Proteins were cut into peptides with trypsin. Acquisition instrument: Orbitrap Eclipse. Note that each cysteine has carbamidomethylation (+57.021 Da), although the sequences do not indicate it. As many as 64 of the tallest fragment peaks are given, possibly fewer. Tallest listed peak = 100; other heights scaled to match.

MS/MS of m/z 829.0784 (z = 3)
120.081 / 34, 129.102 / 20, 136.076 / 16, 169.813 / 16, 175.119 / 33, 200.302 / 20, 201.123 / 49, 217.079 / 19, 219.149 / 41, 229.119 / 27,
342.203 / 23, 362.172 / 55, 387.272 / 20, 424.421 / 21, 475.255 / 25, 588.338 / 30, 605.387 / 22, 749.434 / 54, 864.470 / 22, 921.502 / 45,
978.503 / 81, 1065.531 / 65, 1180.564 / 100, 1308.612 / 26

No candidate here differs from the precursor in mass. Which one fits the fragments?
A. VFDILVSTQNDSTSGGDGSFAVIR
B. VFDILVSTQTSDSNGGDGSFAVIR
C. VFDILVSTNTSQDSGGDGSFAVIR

The answer is C.

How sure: 99%
Identified fragments: 175.119 y1, 387.272 y3, 605.387 y5, 749.434 y7, 864.470 y8, 978.503 y10, 1065.531 y11, 1180.564 y12, 1308.612 y13, 362.172 b3, 475.255 b4, 588.338 b5, 219.149 a2, 201.123 internal DI-CO, 229.119 internal DI, 342.203 internal DIL, 120.081 immonium F